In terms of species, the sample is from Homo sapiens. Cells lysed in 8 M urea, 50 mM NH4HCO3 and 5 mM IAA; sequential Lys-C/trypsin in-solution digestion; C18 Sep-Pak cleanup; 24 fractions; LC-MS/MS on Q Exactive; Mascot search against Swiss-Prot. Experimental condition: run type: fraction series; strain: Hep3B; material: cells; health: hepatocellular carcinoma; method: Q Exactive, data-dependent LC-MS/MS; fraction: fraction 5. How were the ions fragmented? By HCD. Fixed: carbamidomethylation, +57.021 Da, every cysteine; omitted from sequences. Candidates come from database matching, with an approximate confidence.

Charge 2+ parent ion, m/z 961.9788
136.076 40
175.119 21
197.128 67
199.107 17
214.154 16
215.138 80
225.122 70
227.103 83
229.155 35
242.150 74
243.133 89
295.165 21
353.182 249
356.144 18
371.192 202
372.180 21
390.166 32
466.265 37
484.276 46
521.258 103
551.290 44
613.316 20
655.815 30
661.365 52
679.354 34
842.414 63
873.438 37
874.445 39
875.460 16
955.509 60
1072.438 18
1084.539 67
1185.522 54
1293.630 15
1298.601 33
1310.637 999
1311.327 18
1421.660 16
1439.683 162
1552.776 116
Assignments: 175.119 = y1+, 551.290 = y4+, 679.354 = y5+, 842.414 = y6+, 955.509 = y7+, 1084.539 = y8+, 1310.637 = y10+, 655.815 = y10++, 1439.683 = y11+, 1552.776 = y12+, 243.133 = b2+, 371.192 = b3+, 484.276 = b4+, 613.316 = b5+, 1293.630 = y10-NH3+, 1421.660 = y11-H2O+, 225.122 = b2-H2O+, 353.182 = b3-H2O+, 466.265 = b4-H2O+, 215.138 = a2+, 199.107 = int(EP-CO), 214.154 = int(LQ-CO), 227.103 = int(EP), 242.150 = int(LQ), 356.144 = int(EPE), 136.076 = imm Y
Sequences that fit:
* ELQLEPEELYQTFQR (prob. 0.99)
Modified residues: none | Chemical formula: C86H131N21O29 | Monoisotopic mass: 1921.9422 Da | Error: +0.5 ppm | From protein: Elongation factor 2 (EEF2, P13639) | Protein positions: 166-180 | Organism: Homo sapiens | Neutral mass: 1921.943 Da | Residues the ladder does not order: E1-L2, P6-E7, T12-Q14